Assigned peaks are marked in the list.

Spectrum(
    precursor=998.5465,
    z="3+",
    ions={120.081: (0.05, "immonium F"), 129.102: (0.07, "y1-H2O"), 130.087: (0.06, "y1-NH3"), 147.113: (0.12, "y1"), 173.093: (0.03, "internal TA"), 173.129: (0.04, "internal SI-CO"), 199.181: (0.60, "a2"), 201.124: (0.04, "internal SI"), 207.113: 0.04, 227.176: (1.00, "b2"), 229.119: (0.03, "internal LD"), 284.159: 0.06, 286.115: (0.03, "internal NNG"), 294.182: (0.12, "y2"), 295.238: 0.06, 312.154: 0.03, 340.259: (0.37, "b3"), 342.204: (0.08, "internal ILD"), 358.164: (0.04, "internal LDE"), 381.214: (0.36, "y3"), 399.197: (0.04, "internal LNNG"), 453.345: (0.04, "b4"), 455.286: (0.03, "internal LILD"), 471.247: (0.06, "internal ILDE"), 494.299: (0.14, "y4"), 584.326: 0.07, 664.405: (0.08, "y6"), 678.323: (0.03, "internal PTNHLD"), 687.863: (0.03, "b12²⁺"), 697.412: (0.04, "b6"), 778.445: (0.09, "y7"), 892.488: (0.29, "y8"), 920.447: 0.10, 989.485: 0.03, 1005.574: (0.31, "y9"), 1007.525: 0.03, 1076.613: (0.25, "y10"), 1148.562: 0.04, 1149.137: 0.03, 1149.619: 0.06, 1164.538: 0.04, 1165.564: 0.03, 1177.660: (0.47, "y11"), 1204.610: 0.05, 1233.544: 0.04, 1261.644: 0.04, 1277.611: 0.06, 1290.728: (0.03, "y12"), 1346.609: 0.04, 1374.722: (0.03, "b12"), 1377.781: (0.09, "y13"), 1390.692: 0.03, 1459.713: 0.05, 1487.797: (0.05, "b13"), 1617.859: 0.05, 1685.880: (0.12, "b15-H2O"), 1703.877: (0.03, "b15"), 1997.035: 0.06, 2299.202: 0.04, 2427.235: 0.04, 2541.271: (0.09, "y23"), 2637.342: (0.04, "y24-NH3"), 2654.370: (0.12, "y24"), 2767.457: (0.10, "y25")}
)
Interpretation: ILILDEPTNHLDLESITALNNGLISFK (0.99)
Mods: none
Formula: C135H221N33O43
Monoisotopic mass: 2992.6121 Da
Share of listed intensity explained: 84%
Bond coverage: 18 of 26
Organism: Bacillus subtilis
Precursor neutral mass: 2992.618 Da
Specificity: one end was not made by the enzyme
Stretches of unproven order: D5-E6, P7-D12, G22-L23

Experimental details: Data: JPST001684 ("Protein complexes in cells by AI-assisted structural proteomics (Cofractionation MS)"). The specimen is from Bacillus subtilis subsp. subtilis str. 168. Sample details: strain: 168. The peptides result from digestion with trypsin. The mass spectrometer used for acquisition was Q Exactive.